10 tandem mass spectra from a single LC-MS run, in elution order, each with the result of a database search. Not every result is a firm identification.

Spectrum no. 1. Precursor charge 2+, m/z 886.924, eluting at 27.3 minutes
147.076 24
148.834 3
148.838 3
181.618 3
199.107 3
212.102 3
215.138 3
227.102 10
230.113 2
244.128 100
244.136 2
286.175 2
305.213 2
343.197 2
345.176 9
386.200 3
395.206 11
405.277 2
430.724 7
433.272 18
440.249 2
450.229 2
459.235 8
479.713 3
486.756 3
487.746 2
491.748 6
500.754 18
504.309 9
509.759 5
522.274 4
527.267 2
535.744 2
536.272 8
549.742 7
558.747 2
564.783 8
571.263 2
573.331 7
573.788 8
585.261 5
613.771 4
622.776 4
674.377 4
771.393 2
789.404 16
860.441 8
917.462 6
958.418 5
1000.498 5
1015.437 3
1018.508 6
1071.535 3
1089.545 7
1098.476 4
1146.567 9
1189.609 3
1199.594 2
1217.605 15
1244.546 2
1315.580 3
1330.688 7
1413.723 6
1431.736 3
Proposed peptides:
#1 [+304.2071]-QAS[+79.9663]TDAGTAGALTPQ (high)
#2 [+304.2071]-QAST[+79.9663]DAGTAGALTPQ (very low)
PTMs: a TMTpro tag on the N-terminus and phosphorylation on S3 | Measured neutral mass: 1771.833 Da | Specificity: one end was not made by the enzyme | Order taken from the database: S3-A6, T8-G10
Interpreted peaks (best match):
147.076 24 y1+
148.834 3 ?
148.838 3 ?
181.618 3 ?
199.107 3 int. TP
212.102 3 int. AGT-H2O
215.138 3 int. LT
227.102 10 y2-NH3+
230.113 2 int. AGT
244.128 100 y2+
244.136 2 ?
286.175 2 int. ALT
305.213 2 whole tag
343.197 2 int. GALT
345.176 9 y3+
386.200 3 ?
395.206 11 ?
405.277 2 a1+
430.724 7 ?
433.272 18 b1+
440.249 2 y4-H2O+
450.229 2 ?
459.235 8 ?
479.713 3 ?
486.756 3 ?
487.746 2 ?
491.748 6 ?
500.754 18 ?
504.309 9 b2+
509.759 5 ?
522.274 4 ?
527.267 2 ?
535.744 2 ?
536.272 8 ?
549.742 7 ?
558.747 2 ?
564.783 8 ?
571.263 2 ?
573.331 7 b3-H3PO4+
573.788 8 ?
585.261 5 ?
613.771 4 ?
622.776 4 ?
674.377 4 b4-H3PO4+
771.393 2 ?
789.404 16 b5-H3PO4+
860.441 8 b6-H3PO4+
917.462 6 b7-H3PO4+
958.418 5 b6+
1000.498 5 ?
1015.437 3 b7+
1018.508 6 b8-H3PO4+
1071.535 3 ?
1089.545 7 b9-H3PO4+
1098.476 4 b8-H2O+
1146.567 9 b10-H3PO4+
1189.609 3 ?
1199.594 2 ?
1217.605 15 b11-H3PO4+
1244.546 2 b10+
1315.580 3 b11+
1330.688 7 b12-H3PO4+
1413.723 6 ?
1431.736 3 b13-H3PO4+

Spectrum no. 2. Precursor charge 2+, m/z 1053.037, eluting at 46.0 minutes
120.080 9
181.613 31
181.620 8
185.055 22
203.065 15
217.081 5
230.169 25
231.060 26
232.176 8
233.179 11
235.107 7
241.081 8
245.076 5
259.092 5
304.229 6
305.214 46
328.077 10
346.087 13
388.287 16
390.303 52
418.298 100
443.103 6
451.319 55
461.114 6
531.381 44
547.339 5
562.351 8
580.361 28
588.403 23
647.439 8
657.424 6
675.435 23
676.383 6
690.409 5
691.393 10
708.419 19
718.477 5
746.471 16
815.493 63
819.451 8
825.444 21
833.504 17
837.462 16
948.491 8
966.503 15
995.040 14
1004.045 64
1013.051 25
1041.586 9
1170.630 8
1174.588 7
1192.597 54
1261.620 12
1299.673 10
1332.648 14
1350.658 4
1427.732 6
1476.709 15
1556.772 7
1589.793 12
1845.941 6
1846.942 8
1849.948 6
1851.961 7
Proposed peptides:
#1 [+304.2071]-ILGSAS[+79.9663]PEEEQEK[+304.2071] (very high)
PTMs: a TMTpro tag on the N-terminus, phosphorylation on S6 and a TMTpro tag on K13 | Measured neutral mass: 2104.059 Da | Order taken from the database: P7-E8
Interpreted peaks:
120.080 9 ?
181.613 31 ?
181.620 8 ?
185.055 22 ?
203.065 15 ?
217.081 5 ?
230.169 25 ?
231.060 26 ?
232.176 8 ?
233.179 11 ?
235.107 7 ?
241.081 8 int. EE-H2O
245.076 5 ?
259.092 5 int. EE
304.229 6 ?
305.214 46 whole tag
328.077 10 ?
346.087 13 ?
388.287 16 ?
390.303 52 a1+
418.298 100 b1+
443.103 6 ?
451.319 55 y1+
461.114 6 ?
531.381 44 b2+
547.339 5 ?
562.351 8 y2-H2O+
580.361 28 y2+
588.403 23 b3+
647.439 8 a4+
657.424 6 b4-H2O+
675.435 23 b4+
676.383 6 ?
690.409 5 y3-H2O+
691.393 10 y3-NH3+
708.419 19 y3+
718.477 5 a5+
746.471 16 b5+
815.493 63 b6-H3PO4+
819.451 8 y4-H2O+
825.444 21 ?
833.504 17 ?
837.462 16 y4+
948.491 8 y5-H2O+
966.503 15 y5+
995.040 14 ?
1004.045 64 prec-H3PO4++
1013.051 25 ?
1041.586 9 b8-H3PO4+
1170.630 8 b9-H3PO4+
1174.588 7 y7-H2O+
1192.597 54 y7+
1261.620 12 y8-H3PO4+
1299.673 10 b10-H3PO4+
1332.648 14 y9-H3PO4+
1350.658 4 ?
1427.732 6 b11-H3PO4+
1476.709 15 y11-H3PO4+
1556.772 7 b12-H3PO4+
1589.793 12 y12-H3PO4+
1845.941 6 ?
1846.942 8 ?
1849.948 6 ?
1851.961 7 ?

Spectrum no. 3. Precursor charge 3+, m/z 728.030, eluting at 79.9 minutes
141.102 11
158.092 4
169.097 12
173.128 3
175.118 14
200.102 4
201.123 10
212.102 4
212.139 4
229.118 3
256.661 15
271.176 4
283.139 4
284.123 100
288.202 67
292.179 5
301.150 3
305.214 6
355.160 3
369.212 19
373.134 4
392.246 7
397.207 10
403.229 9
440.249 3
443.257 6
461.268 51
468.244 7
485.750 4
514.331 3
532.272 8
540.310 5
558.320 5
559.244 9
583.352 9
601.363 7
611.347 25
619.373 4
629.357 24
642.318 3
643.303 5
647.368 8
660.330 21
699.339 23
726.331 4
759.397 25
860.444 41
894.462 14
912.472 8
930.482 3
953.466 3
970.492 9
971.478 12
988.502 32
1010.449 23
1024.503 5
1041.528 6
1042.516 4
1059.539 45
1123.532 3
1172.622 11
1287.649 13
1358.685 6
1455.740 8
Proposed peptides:
#1 [+304.2071]-SS[+79.9663]PAPADIAQTVQEDLR (very high)
PTMs: a TMTpro tag on the N-terminus and phosphorylation on S2 | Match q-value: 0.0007 | Measured neutral mass: 2181.068 Da | Specificity: one end was not made by the enzyme | Order taken from the database: P3-A4
Interpreted peaks:
141.102 11 int. PA-CO
158.092 4 y1-NH3+
169.097 12 int. PA
173.128 3 int. TV-CO
175.118 14 y1+
200.102 4 int. AQ
201.123 10 int. TV
212.102 4 ?
212.139 4 ?
229.118 3 int. DI
256.661 15 ?
271.176 4 y2-NH3+
283.139 4 int. AQT-H2O
284.123 100 int. PAD
288.202 67 y2+
292.179 5 ?
301.150 3 int. AQT
305.214 6 whole tag
355.160 3 int. APAD
369.212 19 ?
373.134 4 int. QED
392.246 7 b1+
397.207 10 int. PADI
403.229 9 y3+
440.249 3 ?
443.257 6 ?
461.268 51 b2-H3PO4+
468.244 7 int. PADIA
485.750 4 y8-H2O++
514.331 3 ?
532.272 8 y4+
540.310 5 ?
558.320 5 b3-H3PO4+
559.244 9 b2+
583.352 9 ?
601.363 7 ?
611.347 25 ?
619.373 4 ?
629.357 24 b4-H3PO4+
642.318 3 y5-H2O+
643.303 5 y5-NH3+
647.368 8 ?
660.330 21 y5+
699.339 23 ?
726.331 4 ?
759.397 25 y6+
860.444 41 y7+
894.462 14 ?
912.472 8 b7-H3PO4+
930.482 3 ?
953.466 3 ?
970.492 9 y8-H2O+
971.478 12 y8-NH3+
988.502 32 y8+
1010.449 23 b7+
1024.503 5 ?
1041.528 6 y9-H2O+
1042.516 4 y9-NH3+
1059.539 45 y9+
1123.532 3 b8+
1172.622 11 y10+
1287.649 13 y11+
1358.685 6 y12+
1455.740 8 y13+

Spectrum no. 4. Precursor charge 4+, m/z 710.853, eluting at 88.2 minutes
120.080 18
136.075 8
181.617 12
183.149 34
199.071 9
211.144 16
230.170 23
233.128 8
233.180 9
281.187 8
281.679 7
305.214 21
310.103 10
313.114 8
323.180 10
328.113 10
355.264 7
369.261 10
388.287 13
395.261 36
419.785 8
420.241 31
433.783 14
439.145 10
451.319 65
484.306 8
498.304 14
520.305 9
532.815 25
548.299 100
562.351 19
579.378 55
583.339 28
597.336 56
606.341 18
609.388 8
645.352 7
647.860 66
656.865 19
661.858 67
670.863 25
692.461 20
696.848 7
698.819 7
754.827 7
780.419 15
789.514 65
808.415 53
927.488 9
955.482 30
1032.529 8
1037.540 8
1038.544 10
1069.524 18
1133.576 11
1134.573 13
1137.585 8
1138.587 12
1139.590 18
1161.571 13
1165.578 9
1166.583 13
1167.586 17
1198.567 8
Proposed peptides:
#1 [+304.2071]-K[+304.2071]WS[+79.9663]S[+79.9663]T[+79.9663]DLGAAADPLQK[+304.2071] (moderate)
Measured neutral mass: 2839.383 Da
Interpreted peaks:
120.080 18 ?
136.075 8 ?
181.617 12 ?
183.149 34 ?
199.071 9 ?
211.144 16 ?
230.170 23 ?
233.128 8 ?
233.180 9 ?
281.187 8 ?
281.679 7 y2-NH3++
305.214 21 whole tag
310.103 10 ?
313.114 8 ?
323.180 10 ?
328.113 10 ?
355.264 7 ?
369.261 10 b1++
388.287 13 ?
395.261 36 y4++
419.785 8 ?
420.241 31 ?
433.783 14 ?
439.145 10 ?
451.319 65 y1+
484.306 8 ?
498.304 14 ?
520.305 9 ?
532.815 25 ?
548.299 100 ?
562.351 19 y2-NH3+
579.378 55 y2+
583.339 28 ?
597.336 56 ?
606.341 18 ?
609.388 8 ?
645.352 7 ?
647.860 66 ?
656.865 19 ?
661.858 67 ?
670.863 25 ?
692.461 20 y3+
696.848 7 ?
698.819 7 ?
754.827 7 ?
780.419 15 ?
789.514 65 y4+
808.415 53 ?
927.488 9 ?
955.482 30 ?
1032.529 8 ?
1037.540 8 ?
1038.544 10 ?
1069.524 18 ?
1133.576 11 ?
1134.573 13 ?
1137.585 8 ?
1138.587 12 ?
1139.590 18 ?
1161.571 13 ?
1165.578 9 ?
1166.583 13 ?
1167.586 17 ?
1198.567 8 ?

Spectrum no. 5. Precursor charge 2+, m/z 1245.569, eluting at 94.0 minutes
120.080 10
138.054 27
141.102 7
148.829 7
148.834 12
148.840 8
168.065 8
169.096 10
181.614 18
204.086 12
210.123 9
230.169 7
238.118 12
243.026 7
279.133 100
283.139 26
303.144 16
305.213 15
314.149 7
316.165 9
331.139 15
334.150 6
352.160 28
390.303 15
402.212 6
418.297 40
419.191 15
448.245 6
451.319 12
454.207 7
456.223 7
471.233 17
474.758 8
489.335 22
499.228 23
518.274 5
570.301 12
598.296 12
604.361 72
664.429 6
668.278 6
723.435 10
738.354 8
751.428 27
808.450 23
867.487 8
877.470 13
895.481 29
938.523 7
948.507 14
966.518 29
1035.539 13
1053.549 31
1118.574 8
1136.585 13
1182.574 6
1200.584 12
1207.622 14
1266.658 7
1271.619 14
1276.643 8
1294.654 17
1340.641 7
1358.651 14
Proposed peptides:
#1 [+304.2071]-LADFGSASM[+15.9949]ASPANSFVGT[+79.9663]PY (moderate)
#2 [+304.2071]-LADFGSASM[+15.9949]ASPANS[+79.9663]FVGTPY (very low)
Measured neutral mass: 2489.123 Da
Interpreted peaks (best match):
120.080 10 Imm-F
138.054 27 ?
141.102 7 int. PA-CO
148.829 7 ?
148.834 12 ?
148.840 8 ?
168.065 8 ?
169.096 10 int. PA
181.614 18 ?
204.086 12 ?
210.123 9 ?
230.169 7 ?
238.118 12 ?
243.026 7 ?
279.133 100 y2+
283.139 26 int. PAN
303.144 16 ?
305.213 15 whole tag
314.149 7 ?
316.165 9 ?
331.139 15 ?
334.150 6 ?
352.160 28 ?
390.303 15 a1+
402.212 6 ?
418.297 40 b1+
419.191 15 y4-H3PO4+
448.245 6 ?
451.319 12 ?
454.207 7 ?
456.223 7 ?
471.233 17 ?
474.758 8 ?
489.335 22 b2+
499.228 23 ?
518.274 5 ?
570.301 12 ?
598.296 12 ?
604.361 72 b3+
664.429 6 ?
668.278 6 ?
723.435 10 a4+
738.354 8 ?
751.428 27 b4+
808.450 23 b5+
867.487 8 a6+
877.470 13 b6-H2O+
895.481 29 b6+
938.523 7 a7+
948.507 14 b7-H2O+
966.518 29 b7+
1035.539 13 b8-H2O+
1053.549 31 b8+
1118.574 8 ?
1136.585 13 b9-CH4SO+
1182.574 6 b9-H2O+
1200.584 12 b9+
1207.622 14 b10-CH4SO+
1266.658 7 ?
1271.619 14 b10+
1276.643 8 ?
1294.654 17 b11-CH4SO+
1340.641 7 b11-H2O+
1358.651 14 b11+

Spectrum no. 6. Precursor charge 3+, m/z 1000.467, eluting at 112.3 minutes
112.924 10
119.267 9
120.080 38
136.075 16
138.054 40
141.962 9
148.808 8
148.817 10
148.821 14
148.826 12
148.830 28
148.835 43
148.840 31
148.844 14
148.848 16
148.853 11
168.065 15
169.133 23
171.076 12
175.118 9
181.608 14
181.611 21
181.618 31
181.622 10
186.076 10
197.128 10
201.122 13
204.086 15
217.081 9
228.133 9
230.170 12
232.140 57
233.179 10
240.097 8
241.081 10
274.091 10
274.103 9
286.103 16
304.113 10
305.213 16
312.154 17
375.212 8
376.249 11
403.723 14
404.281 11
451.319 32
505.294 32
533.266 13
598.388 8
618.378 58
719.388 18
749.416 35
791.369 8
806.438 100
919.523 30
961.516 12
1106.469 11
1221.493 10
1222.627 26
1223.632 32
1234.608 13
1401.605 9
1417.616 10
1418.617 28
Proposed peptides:
#1 [+304.2071]-AELMGISTDIFPVDNS[+79.9663]DTSSSVDGR as its M+2 isotope (very low)
#2 [+304.2071]-AELMGISTDIFPVDNSDTS[+79.9663]SSVDGR as its M+2 isotope (very low)
#3 [+304.2071]-AELMGISTDIFPVDNSDT[+79.9663]SSSVDGR as its M+2 isotope (very low)
#4 [+304.2071]-AELMGISTDIFPVDNSDTSS[+79.9663]SVDGR as its M+2 isotope (very low)
Measured neutral mass: 2998.379 Da (M+2 peak)
Interpreted peaks (best match):
112.924 10 ?
119.267 9 ?
120.080 38 Imm-F
136.075 16 ?
138.054 40 ?
141.962 9 ?
148.808 8 ?
148.817 10 ?
148.821 14 ?
148.826 12 ?
148.830 28 ?
148.835 43 ?
148.840 31 ?
148.844 14 ?
148.848 16 ?
148.853 11 ?
168.065 15 ?
169.133 23 ?
171.076 12 ?
175.118 9 y1+
181.608 14 ?
181.611 21 ?
181.618 31 ?
181.622 10 ?
186.076 10 ?
197.128 10 ?
201.122 13 ?
204.086 15 ?
217.081 9 ?
228.133 9 ?
230.170 12 ?
232.140 57 y2+
233.179 10 ?
240.097 8 ?
241.081 10 ?
274.091 10 ?
274.103 9 ?
286.103 16 int. STD-H2O
304.113 10 int. STD
305.213 16 whole tag
312.154 17 int. PVD
375.212 8 ?
376.249 11 b1+
403.723 14 ?
404.281 11 ?
451.319 32 ?
505.294 32 b2+
533.266 13 y5+
598.388 8 ?
618.378 58 b3+
719.388 18 ?
749.416 35 b4+
791.369 8 ?
806.438 100 b5+
919.523 30 b6+
961.516 12 ?
1106.469 11 y11-H3PO4+
1221.493 10 y12-H3PO4+
1222.627 26 b9+
1223.632 32 b9+ iso1
1234.608 13 ?
1401.605 9 ?
1417.616 10 y14-H3PO4+
1418.617 28 y14-H3PO4+ iso1

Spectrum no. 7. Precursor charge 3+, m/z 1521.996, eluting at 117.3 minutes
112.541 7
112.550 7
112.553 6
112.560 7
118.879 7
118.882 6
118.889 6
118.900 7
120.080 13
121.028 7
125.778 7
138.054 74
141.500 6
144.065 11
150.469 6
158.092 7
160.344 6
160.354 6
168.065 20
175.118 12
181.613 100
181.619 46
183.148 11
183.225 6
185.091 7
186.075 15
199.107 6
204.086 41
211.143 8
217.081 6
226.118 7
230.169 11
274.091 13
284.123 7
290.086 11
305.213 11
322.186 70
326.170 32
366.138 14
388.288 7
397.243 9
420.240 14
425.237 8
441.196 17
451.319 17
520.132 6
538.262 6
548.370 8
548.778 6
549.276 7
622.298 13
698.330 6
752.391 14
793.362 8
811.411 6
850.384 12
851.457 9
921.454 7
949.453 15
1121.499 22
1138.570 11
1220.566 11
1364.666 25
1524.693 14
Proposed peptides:
#1 [+304.2071]-DSDGNGVGDVC[+57.0215]EDDFDN[+0.9840]DAVVDPLDVC[+57.0215]PESAEVTLTDFR (high)
#2 [+304.2071]-DSDGNGVGDVC[+57.0215]EDDFDNDAVVDPLDVC[+57.0215]PESAEVTLTDFR as its M+1 isotope (very low)
PTMs: a TMTpro tag on the N-terminus, carbamidomethylation on C11, deamidation on N17 and carbamidomethylation on C27 | Measured neutral mass: 4562.966 Da | Order taken from the database: S2-D3, G4-N5, G8-D9, C11-V26, P28-E29, S30-E32, T34-L35, T36-D37
Interpreted peaks (best match):
112.541 7 ?
112.550 7 ?
112.553 6 ?
112.560 7 ?
118.879 7 ?
118.882 6 ?
118.889 6 ?
118.900 7 ?
120.080 13 Imm-F
121.028 7 ?
125.778 7 ?
138.054 74 ?
141.500 6 ?
144.065 11 ?
150.469 6 ?
158.092 7 y1-NH3+
160.344 6 ?
160.354 6 ?
168.065 20 ?
175.118 12 y1+
181.613 100 ?
181.619 46 ?
183.148 11 ?
183.225 6 ?
185.091 7 ?
186.075 15 ?
199.107 6 ?
204.086 41 ?
211.143 8 ?
217.081 6 ?
226.118 7 ?
230.169 11 ?
274.091 13 ?
284.123 7 ?
290.086 11 ?
305.213 11 whole tag
322.186 70 y2+
326.170 32 int. DPL
366.138 14 ?
388.288 7 ?
397.243 9 ?
420.240 14 b1+
425.237 8 int. VDPL
441.196 17 int. DPLD
451.319 17 ?
520.132 6 int. C[+57.0215]EDD
538.262 6 y4+
548.370 8 ?
548.778 6 ?
549.276 7 ?
622.298 13 b3+
698.330 6 ?
752.391 14 y6+
793.362 8 b5+
811.411 6 ?
850.384 12 b6+
851.457 9 y7+
921.454 7 a7+
949.453 15 b7+
1121.499 22 b9+
1138.570 11 y10+
1220.566 11 b10+
1364.666 25 y12+
1524.693 14 y13+

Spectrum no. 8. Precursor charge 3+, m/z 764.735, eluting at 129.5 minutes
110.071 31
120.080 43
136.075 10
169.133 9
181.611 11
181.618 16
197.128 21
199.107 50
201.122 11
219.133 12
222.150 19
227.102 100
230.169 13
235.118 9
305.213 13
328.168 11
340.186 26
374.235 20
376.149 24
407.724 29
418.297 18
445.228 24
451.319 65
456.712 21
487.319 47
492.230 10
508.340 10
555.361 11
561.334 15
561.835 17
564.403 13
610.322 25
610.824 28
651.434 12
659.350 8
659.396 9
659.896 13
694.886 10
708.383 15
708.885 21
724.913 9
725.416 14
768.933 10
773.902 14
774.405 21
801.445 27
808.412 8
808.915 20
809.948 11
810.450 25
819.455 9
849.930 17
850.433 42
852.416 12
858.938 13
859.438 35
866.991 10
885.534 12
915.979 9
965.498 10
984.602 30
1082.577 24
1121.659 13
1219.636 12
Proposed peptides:
#1 [+304.2071]-LS[+79.9663]PTSLVHPVMSTLPELS (high)
PTMs: a TMTpro tag on the N-terminus and phosphorylation on S2 | Measured neutral mass: 2291.183 Da | Specificity: one end was not made by the enzyme | Order taken from the database: S2-V7, P9-V10, S12-L14, P15-E16, L17-S18
Interpreted peaks:
110.071 31 Imm-H
120.080 43 ?
136.075 10 ?
169.133 9 ?
181.611 11 ?
181.618 16 ?
197.128 21 ?
199.107 50 ?
201.122 11 y2-H2O+
219.133 12 y2+
222.150 19 ?
227.102 100 ?
230.169 13 ?
235.118 9 ?
305.213 13 whole tag
328.168 11 int. PVM
340.186 26 int. LPE
374.235 20 ?
376.149 24 ?
407.724 29 ?
418.297 18 b1+
445.228 24 y4+
451.319 65 ?
456.712 21 ?
487.319 47 b2-H3PO4+
492.230 10 ?
508.340 10 ?
555.361 11 ?
561.334 15 b8-H3PO4++
561.835 17 b8-H3PO4++ iso1
564.403 13 ?
610.322 25 b8++
610.824 28 b8++ iso1
651.434 12 ?
659.350 8 ?
659.396 9 b10-H3PO4++
659.896 13 b10-H3PO4++ iso1
694.886 10 ?
708.383 15 b10++
708.885 21 b10++ iso1
724.913 9 b11-H3PO4++
725.416 14 b11-H3PO4++ iso1
768.933 10 ?
773.902 14 b11++
774.405 21 b11++ iso1
801.445 27 ?
808.412 8 b12-H2O++
808.915 20 ?
809.948 11 ?
810.450 25 ?
819.455 9 ?
849.930 17 ?
850.433 42 ?
852.416 12 b5-H2O+
858.938 13 b13-H2O++
859.438 35 ?
866.991 10 ?
885.534 12 b6-H3PO4+
915.979 9 ?
965.498 10 b6-H2O+
984.602 30 b7-H3PO4+
1082.577 24 b7+
1121.659 13 b8-H3PO4+
1219.636 12 b8+

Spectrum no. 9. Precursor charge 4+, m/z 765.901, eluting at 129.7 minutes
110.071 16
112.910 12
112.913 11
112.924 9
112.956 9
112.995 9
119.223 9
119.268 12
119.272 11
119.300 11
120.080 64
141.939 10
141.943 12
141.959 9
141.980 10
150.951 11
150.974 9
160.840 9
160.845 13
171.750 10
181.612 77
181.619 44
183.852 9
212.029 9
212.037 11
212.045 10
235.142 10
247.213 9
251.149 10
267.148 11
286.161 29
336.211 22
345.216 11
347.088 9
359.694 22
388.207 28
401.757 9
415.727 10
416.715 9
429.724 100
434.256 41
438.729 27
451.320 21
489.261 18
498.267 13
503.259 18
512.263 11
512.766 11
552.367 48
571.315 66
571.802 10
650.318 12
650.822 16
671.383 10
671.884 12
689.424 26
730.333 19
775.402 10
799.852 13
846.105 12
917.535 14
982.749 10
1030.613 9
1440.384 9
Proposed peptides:
#1 [+304.2071]-EHFGTFFEC[+57.0215]LQESLLDLHTK[+304.2071] as its M+1 isotope (very high)
PTMs: a TMTpro tag on the N-terminus, carbamidomethylation on C9 and a TMTpro tag on K20 | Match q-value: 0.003 | Measured neutral mass: 3059.575 Da (M+1 peak) | Order taken from the database: F7-E8, L10-L14
Interpreted peaks:
110.071 16 Imm-H
112.910 12 ?
112.913 11 ?
112.924 9 ?
112.956 9 ?
112.995 9 ?
119.223 9 ?
119.268 12 ?
119.272 11 ?
119.300 11 ?
120.080 64 Imm-F
141.939 10 ?
141.943 12 ?
141.959 9 ?
141.980 10 ?
150.951 11 ?
150.974 9 ?
160.840 9 ?
160.845 13 ?
171.750 10 ?
181.612 77 ?
181.619 44 ?
183.852 9 ?
212.029 9 ?
212.037 11 ?
212.045 10 ?
235.142 10 ?
247.213 9 ?
251.149 10 int. LH
267.148 11 ?
286.161 29 b2++
336.211 22 y3-H2O++
345.216 11 y3++
347.088 9 ?
359.694 22 b3++
388.207 28 b4++
401.757 9 y4++
415.727 10 ?
416.715 9 ?
429.724 100 b5-H2O++
434.256 41 b1+
438.729 27 b5++
451.320 21 y1+
489.261 18 ?
498.267 13 ?
503.259 18 b6-H2O++
512.263 11 b6++
512.766 11 b6++ iso1
552.367 48 y2+
571.315 66 b2+
571.802 10 ?
650.318 12 b8++
650.822 16 b8++ iso1
671.383 10 y9-H2O++
671.884 12 y9-NH3++
689.424 26 y3+
730.333 19 b9++
775.402 10 b4+
799.852 13 ?
846.105 12 ?
917.535 14 y5+
982.749 10 ?
1030.613 9 y6+
1440.384 9 ?

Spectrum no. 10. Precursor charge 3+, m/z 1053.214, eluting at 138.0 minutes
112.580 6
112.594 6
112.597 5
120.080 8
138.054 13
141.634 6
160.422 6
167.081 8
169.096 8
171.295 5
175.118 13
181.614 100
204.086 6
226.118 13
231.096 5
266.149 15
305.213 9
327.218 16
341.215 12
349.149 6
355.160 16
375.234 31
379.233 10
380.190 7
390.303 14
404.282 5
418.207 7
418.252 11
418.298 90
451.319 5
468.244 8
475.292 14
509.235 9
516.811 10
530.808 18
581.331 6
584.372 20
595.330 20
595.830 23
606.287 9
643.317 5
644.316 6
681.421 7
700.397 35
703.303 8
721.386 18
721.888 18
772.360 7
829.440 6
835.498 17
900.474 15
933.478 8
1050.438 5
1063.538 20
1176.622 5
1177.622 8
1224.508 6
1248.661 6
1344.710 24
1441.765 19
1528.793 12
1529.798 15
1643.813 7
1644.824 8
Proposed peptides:
#1 [+304.2071]-LPS[+79.9663]PPGPQELLDSPPALYAEPLDSLR as its M+1 isotope (very high)
PTMs: a TMTpro tag on the N-terminus and phosphorylation on S3 | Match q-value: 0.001 | Measured neutral mass: 3156.620 Da (M+1 peak) | Order taken from the database: P2-G6, P7-L11, P15-A16, P21-D23, S24-L25
Interpreted peaks:
112.580 6 ?
112.594 6 ?
112.597 5 ?
120.080 8 ?
138.054 13 ?
141.634 6 ?
160.422 6 ?
167.081 8 ?
169.096 8 int. PA
171.295 5 ?
175.118 13 y1+
181.614 100 ?
204.086 6 ?
226.118 13 int. PQ
231.096 5 ?
266.149 15 int. PPA
305.213 9 whole tag
327.218 16 ?
341.215 12 ?
349.149 6 ?
355.160 16 int. PQE
375.234 31 y3+
379.233 10 int. PPAL
380.190 7 int. PGPQ
390.303 14 a1+
404.282 5 ?
418.207 7 ?
418.252 11 ?
418.298 90 b1+
451.319 5 ?
468.244 8 int. PQEL
475.292 14 ?
509.235 9 int. PGPQE
516.811 10 ?
530.808 18 ?
581.331 6 int. PQELL
584.372 20 b3-H3PO4+
595.330 20 ?
595.830 23 ?
606.287 9 int. PPGPQE
643.317 5 ?
644.316 6 ?
681.421 7 b4-H3PO4+
700.397 35 y6+
703.303 8 ?
721.386 18 y13++
721.888 18 y13++ iso1
772.360 7 ?
829.440 6 y7+
835.498 17 b6-H3PO4+
900.474 15 y8+
933.478 8 b6+
1050.438 5 ?
1063.538 20 y9+
1176.622 5 y10+
1177.622 8 y10+ iso1
1224.508 6 ?
1248.661 6 ?
1344.710 24 y12+
1441.765 19 y13+
1528.793 12 y14+
1529.798 15 y14+ iso1
1643.813 7 y15+
1644.824 8 y15+ iso1

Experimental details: Source species: Homo sapiens. Experimental condition: strain: RPE1; material: cells; tmt mix: wild type and Cdh1 mutant, barasertib and untreated. Digest: trypsin. The fragmentation method was HCD, and the measurements were made on Orbitrap Eclipse.